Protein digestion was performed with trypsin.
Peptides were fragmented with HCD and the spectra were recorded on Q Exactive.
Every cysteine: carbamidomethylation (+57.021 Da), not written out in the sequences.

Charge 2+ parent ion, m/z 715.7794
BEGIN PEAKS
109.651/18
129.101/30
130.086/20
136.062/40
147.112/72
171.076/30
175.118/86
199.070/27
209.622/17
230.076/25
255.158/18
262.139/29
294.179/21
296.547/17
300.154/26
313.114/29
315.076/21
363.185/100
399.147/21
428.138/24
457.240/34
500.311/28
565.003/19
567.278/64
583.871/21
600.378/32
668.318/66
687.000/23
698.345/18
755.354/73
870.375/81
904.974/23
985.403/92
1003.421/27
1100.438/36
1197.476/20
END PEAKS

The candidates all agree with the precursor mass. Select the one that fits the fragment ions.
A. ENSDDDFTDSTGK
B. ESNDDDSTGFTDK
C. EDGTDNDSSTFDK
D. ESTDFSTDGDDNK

The peptide is ESNDDDSTGFTDK (B).

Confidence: almost certain, 99%
Assignments:
* 129.101 = y1-H2O
* 130.086 = y1-NH3
* 147.112 = y1
* 199.070 = b2-H2O
* 230.076 = int ND
* 262.139 = y2
* 313.114 = b3-H2O
* 363.185 = y3
* 428.138 = b4-H2O
* 567.278 = y5
* 668.318 = y6
* 755.354 = y7
* 870.375 = y8
* 985.403 = y9
* 1100.438 = y10